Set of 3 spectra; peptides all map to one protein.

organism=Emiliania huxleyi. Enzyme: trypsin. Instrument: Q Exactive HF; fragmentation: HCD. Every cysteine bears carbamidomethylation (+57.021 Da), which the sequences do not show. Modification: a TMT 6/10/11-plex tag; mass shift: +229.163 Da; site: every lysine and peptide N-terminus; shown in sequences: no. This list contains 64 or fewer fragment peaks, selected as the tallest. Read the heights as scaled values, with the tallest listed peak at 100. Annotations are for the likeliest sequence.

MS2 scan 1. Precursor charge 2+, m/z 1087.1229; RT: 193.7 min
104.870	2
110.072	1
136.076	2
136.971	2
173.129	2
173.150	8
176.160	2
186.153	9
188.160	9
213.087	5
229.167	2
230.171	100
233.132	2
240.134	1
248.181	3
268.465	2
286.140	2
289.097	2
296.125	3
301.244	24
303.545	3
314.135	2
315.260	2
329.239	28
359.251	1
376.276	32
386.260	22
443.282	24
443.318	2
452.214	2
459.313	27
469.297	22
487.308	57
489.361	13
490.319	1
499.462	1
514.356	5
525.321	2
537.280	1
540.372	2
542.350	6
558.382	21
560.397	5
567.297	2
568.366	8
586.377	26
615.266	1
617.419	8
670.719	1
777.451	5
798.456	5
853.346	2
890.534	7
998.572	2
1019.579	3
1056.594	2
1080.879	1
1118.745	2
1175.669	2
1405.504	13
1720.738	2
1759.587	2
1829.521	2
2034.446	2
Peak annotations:
376.28: y1
489.36: y2
560.40: y3
617.42: y4
777.45: y5
890.53: y6
1019.58: y7
1175.67: y9
329.24: b1
386.26: b2
487.31: b3
586.38: b4
798.46: b6
998.57: b8
359.25: y1-17
469.30: b3-18
568.37: b4-18
301.24: a1
459.31: a3
558.38: a4
213.09: internal PD
286.14: internal GVE
289.10: internal CGA
296.13: internal PDT-18
314.14: internal PDT
230.17: tag ion
Call: VGTVPDTVGVELCGALK
Probability: 0.99

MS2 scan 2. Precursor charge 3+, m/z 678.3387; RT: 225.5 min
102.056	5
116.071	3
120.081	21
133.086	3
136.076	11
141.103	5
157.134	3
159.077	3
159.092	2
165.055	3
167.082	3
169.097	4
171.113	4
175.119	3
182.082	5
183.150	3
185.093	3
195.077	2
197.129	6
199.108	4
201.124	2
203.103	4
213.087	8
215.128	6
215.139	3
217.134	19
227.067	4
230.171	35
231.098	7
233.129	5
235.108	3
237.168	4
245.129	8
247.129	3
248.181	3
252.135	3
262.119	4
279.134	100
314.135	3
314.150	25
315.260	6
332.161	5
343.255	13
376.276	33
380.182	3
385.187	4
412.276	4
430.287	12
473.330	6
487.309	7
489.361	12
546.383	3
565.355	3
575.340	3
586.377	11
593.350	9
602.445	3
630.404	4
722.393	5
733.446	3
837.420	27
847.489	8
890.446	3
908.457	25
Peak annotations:
182.08: y1
279.13: y2
380.18: y3
343.26: b1
430.29: b2
593.35: b3
722.39: b4
837.42: b5
908.46: b6
412.28: b2-18
575.34: b3-18
890.45: b6-18
315.26: a1
565.36: a3
141.10: internal AP-28
159.08: internal SA
169.10: internal AP
171.11: internal TP-28
197.13: internal LT-18
199.11: internal TP
203.10: internal TE-28
213.09: internal TE-18
215.14: internal LT
217.13: internal PF-28
231.10: internal TE
235.11: internal FS
245.13: internal PF
314.15: internal PFS-18
332.16: internal PFS
102.06: imm. E
120.08: imm. F
136.08: imm. Y
230.17: tag ion
Call: ISYEDAPFSALTETPY
Probability: 0.99

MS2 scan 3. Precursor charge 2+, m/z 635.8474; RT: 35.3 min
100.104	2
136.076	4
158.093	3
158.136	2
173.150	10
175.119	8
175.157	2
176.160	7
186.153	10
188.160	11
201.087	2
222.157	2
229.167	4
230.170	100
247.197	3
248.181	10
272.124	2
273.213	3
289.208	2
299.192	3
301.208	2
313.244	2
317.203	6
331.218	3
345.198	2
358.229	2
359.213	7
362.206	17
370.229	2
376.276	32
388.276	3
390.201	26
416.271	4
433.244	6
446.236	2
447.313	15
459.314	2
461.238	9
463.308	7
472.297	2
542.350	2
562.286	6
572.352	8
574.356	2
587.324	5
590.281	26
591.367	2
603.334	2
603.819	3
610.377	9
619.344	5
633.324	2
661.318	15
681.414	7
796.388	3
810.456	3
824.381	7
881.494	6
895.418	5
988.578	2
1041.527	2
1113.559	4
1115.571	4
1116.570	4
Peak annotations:
376.28: y1
447.31: y2
610.38: y3
681.41: y4
810.46: y5
881.49: y6
390.20: b1
461.24: b2
590.28: b3
661.32: b4
824.38: b5
895.42: b6
362.21: a1
433.24: a2
562.29: a3
633.32: a4
796.39: a5
201.09: internal AE
272.12: internal AEA
136.08: imm. Y
230.17: tag ion
Call: CAEAYAK
Probability: 0.99

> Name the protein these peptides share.
Glycerol-3-phosphate dehydrogenase [NAD(+)] (EHUX00137_LOCUS27898, A0A7S3WME9).

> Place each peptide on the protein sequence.
VGTVPDTVGVELCGALK (223-239), CAEAYAK (309-315), ISYEDAPFSALTETPY (366-381).

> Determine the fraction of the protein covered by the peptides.
10% (40 of 381 residues).